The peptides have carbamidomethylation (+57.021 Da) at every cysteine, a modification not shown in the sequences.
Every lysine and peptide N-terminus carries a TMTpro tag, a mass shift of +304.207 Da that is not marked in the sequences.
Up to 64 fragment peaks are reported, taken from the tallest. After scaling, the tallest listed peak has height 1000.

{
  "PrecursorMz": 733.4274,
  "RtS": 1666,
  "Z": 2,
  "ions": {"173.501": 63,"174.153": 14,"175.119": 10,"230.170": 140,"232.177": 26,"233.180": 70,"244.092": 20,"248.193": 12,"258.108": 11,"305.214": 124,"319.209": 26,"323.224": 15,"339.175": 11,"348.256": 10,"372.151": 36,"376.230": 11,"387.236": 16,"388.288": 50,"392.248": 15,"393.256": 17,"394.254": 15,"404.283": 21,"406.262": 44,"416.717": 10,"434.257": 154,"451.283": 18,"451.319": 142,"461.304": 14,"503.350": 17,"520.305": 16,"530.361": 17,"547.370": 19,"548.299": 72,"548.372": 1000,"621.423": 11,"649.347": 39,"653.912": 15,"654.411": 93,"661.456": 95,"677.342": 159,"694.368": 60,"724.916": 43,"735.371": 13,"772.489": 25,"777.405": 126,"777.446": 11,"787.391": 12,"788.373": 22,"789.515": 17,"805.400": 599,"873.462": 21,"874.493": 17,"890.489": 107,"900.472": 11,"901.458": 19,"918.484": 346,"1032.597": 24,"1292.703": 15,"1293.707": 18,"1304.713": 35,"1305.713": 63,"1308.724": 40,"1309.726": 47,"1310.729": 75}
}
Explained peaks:
* 451.32 = y1+
* 548.37 = y2+
* 661.46 = y3+
* 789.52 = y4+
* 1032.60 = y6+
* 434.26 = b1+
* 548.30 = b2+
* 677.34 = b3+
* 805.40 = b4+
* 918.48 = b5+
* 530.36 = y2-H2O+
* 772.49 = y4-NH3+
* 787.39 = b4-H2O+
* 788.37 = b4-NH3+
* 900.47 = b5-H2O+
* 901.46 = b5-NH3+
* 406.26 = a1+
* 520.31 = a2+
* 649.35 = a3+
* 777.41 = a4+
* 890.49 = a5+
* 724.92 = prec-NH3++
* 244.09 = NE internal
* 258.11 = EQ internal
* 372.15 = NEQ internal
* 305.21 = whole tag
Possible identities:
#1 ENEQIPK (99%)
Mods: only the fixed ones | Formula: C52[13C]14H110N12[15N]4O20 | Mass error: -2.1 ppm | Intensity explained: 74% | Stretches of unproven order: none

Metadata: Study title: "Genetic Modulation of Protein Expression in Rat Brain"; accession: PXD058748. Species: Rattus norvegicus. Experimental condition: material: whole brain. Digest: trypsin. Spectra from Orbitrap Fusion, fragmentation method HCD.